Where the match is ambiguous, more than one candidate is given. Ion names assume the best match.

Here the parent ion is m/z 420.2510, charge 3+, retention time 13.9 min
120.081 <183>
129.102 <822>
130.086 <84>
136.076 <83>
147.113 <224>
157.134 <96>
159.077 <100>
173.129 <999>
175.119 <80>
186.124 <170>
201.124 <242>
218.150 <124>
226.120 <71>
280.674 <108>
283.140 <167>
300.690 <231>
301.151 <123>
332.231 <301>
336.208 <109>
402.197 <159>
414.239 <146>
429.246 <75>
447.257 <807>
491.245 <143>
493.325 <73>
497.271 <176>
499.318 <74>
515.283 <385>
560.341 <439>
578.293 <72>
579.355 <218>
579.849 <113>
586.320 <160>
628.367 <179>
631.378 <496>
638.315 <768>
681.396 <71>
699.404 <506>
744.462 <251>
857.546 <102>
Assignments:
y1-H2O: 129.102
y4: 447.257
b7: 699.404
y6: 631.378
y5: 560.341
b5: 515.283
y3: 332.231
y7: 744.462
y1: 147.113
y11 2+: 579.355
b6: 628.367
b5-H2O: 497.271
GK internal: 186.124
b4: 402.197
GDKI internal: 414.239
GDK internal: 301.151
y5 2+: 280.674
y8: 857.546
b2: 159.077
y1-NH3: 130.086
y4-H2O: 429.246
y9 2+: 493.325
b7-H2O: 681.396
Peptide call: TGDKILAIDGKK 0.99
Modified residues: none; Molecular formula: C55H99N15O18; Theoretical neutral mass: 1257.7293 Da; Precursor mass error: +1.5 ppm; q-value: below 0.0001; Protein's organism: Cellulophaga lytica; Measured neutral mass: 1257.731 Da

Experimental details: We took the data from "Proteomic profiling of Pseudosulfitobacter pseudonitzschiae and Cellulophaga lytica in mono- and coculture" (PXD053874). Organisms in this study: Cellulophaga lytica and Pseudosulfitobacter pseudonitzschiae. Sample details: material: cells from agar colonies; medium: RMAR agar (1.2% agar). Proteolysis was carried out with trypsin. The instrument in this experiment was Orbitrap Exploris 480; ions were fragmented by HCD.